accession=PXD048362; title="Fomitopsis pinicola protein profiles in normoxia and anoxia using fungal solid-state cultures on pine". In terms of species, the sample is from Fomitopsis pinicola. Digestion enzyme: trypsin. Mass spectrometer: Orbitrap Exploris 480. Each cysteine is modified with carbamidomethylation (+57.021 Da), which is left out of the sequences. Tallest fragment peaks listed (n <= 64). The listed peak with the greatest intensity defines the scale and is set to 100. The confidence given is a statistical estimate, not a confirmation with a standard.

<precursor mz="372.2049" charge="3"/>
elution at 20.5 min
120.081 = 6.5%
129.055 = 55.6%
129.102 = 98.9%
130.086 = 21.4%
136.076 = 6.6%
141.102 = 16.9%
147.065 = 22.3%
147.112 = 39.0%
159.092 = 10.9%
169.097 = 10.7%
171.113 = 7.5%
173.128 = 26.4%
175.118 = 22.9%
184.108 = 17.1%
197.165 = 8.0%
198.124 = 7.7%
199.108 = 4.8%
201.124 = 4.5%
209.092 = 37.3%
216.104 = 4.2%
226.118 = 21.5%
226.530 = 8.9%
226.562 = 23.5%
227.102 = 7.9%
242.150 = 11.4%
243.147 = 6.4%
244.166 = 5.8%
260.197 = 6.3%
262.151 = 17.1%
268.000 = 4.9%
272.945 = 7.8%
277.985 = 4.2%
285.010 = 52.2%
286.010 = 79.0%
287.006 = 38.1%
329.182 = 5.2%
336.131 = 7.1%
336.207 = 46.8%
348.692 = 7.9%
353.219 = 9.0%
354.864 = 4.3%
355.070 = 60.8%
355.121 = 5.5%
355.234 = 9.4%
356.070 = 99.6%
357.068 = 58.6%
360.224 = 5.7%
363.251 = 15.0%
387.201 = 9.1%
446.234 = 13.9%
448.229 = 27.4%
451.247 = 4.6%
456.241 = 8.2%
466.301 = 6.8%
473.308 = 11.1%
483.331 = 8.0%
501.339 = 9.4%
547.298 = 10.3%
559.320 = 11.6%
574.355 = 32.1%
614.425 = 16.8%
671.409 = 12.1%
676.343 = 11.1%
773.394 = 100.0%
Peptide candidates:
#1 VNKPEVWSR, 0.99
Modifications: none
Intensity explained: 16%
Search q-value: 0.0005
Neutral mass: 1113.593 Da
Residues the ladder does not order: V1-N2
Peak labels: Imm-W (159.092) | y1 (175.118) | y3-NH3++ (216.104) | y2 (262.151) | y6++ (387.201) | y3 (448.229) | y7++ (451.247) | y4 (547.298) | y5 (676.343) | y6 (773.394)